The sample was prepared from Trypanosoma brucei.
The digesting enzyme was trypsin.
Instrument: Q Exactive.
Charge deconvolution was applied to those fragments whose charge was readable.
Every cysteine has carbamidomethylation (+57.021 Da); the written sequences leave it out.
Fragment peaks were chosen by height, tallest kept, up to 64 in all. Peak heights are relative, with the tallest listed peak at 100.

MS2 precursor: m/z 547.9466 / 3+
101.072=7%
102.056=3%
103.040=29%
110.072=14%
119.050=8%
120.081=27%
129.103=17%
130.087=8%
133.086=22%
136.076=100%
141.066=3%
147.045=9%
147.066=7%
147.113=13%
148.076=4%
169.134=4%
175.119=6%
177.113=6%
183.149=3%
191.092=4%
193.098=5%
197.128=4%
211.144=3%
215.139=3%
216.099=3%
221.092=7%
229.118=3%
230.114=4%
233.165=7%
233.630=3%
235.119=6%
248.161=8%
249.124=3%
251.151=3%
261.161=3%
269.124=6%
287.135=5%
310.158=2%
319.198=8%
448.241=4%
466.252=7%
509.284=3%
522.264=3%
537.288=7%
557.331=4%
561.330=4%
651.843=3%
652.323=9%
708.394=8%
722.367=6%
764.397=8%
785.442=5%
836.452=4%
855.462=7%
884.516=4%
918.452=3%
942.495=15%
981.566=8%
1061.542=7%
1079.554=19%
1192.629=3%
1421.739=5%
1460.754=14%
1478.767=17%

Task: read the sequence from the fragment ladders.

The precursor has m/z 547.9466 and charge 3+, which gives a neutral mass of 1640.818 Da.

The y series goes from the C-terminus, and its starting value is water plus a proton (19.018):
y1 147.113: +128.095 = K
y2 248.161: +101.048 = T
y3 319.198: +71.037 = A
y4 448.241: +129.043 = E
y5 561.330: +113.089 = L/I
y6 708.394: +147.064 = F
y7 855.462: +147.068 = F
y8 942.495: +87.033 = S
y9 1079.554: +137.059 = H
y10 1192.629: +113.075 = L/I
y12 1421.739: +229.110 = a gap consistent with Q + T
y13 1478.767: +57.028 = G
From the last y ion to the intact peptide (MH+): 163.06 = Y

These steps get as far as YG<gap 229.110>LHSFFLEATK, leaving the gaps open. L = Leu or Ile.

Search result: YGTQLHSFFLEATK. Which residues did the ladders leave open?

229.110 Da is TQ, whose residues add up to 229.106.
Peptide mass: 1640.820 Da (calculated).

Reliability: secure, 99%
What each peak is:
  136.076 imm Y
  120.081 imm F
  1079.554 y9
  1478.767 y13
  129.103 y1-H2O
  942.495 y8
  1460.754 y13-H2O
  110.072 imm H
  147.113 y1
  248.161 y2
  708.394 y6
  130.087 y1-NH3
  319.198 y3
  101.072 imm Q
  1061.542 y9-H2O
  233.165 FL-CO internal
  221.092 b2
  855.462 y7
  269.124 GTQ-H2O internal
  193.098 a2
  287.135 GTQ internal
  1421.739 y12
  561.330 y5
  448.241 y4
  230.114 TQ internal
  102.056 imm E
  251.151 LH internal
  651.843 y11-H2O^2+
  261.161 FL internal
  1192.629 y10